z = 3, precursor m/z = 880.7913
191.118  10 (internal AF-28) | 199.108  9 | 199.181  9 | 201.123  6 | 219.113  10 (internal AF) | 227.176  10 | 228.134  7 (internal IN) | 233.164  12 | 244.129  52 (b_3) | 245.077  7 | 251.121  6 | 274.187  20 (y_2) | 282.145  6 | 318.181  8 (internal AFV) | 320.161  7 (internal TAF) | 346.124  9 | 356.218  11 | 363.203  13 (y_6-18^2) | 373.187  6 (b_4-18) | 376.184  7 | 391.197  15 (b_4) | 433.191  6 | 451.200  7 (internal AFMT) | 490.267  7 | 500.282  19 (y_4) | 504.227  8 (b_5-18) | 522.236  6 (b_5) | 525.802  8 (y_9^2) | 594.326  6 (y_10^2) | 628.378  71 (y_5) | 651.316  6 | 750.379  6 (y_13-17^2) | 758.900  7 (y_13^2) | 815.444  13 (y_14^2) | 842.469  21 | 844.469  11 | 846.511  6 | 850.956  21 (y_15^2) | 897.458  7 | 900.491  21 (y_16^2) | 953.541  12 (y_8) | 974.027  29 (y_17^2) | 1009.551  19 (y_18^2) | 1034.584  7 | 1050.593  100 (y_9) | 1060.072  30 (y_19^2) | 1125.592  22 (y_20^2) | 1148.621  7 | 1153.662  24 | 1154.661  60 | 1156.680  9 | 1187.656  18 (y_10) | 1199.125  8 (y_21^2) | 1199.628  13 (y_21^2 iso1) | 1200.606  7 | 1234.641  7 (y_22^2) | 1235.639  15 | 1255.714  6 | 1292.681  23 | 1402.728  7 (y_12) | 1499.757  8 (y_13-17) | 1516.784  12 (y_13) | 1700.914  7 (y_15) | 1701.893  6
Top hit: TAAFMTAFVAINSQHPPLDKPEVR
Reliability: 0.99
Cleavages seen: 17 of 23
Order not fixed by the main ion series: T1-A2, S13-Q14, P17-D19, P21-E22, V23-R24

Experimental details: The enzyme used for digestion was trypsin. Acquisition was done on Q Exactive.